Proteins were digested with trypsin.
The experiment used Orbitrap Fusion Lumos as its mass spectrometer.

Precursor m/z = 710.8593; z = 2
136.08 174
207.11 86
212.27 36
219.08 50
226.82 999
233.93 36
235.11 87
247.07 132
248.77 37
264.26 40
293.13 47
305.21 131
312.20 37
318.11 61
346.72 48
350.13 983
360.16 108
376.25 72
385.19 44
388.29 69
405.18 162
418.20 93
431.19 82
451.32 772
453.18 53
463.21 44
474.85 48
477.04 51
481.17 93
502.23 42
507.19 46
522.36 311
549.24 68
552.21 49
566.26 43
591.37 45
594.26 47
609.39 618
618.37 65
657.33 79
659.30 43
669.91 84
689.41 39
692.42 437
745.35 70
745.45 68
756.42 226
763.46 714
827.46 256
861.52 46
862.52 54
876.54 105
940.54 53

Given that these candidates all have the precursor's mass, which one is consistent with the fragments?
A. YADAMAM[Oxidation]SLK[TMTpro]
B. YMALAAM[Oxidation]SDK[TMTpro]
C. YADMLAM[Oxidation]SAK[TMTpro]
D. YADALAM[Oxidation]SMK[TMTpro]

Chosen: C (YADMLAM[Oxidation]SAK[TMTpro]).

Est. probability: 99%
Fragment assignments:
136.08 → immonium Y
207.11 → a2
219.08 → internal AM[Oxidation]
235.11 → b2
247.07 → internal DM
305.21 → cleaved tag
318.11 → internal ADM
350.13 → b3
360.16 → internal DML
431.19 → internal ADML
451.32 → y1
453.18 → a4
481.17 → b4
522.36 → y2
566.26 → a5
591.37 → y3-H2O
594.26 → b5
609.39 → y3
692.42 → y4-CH4SO
756.42 → y4
763.46 → y5-CH4SO
827.46 → y5
876.54 → y6-CH4SO
940.54 → y6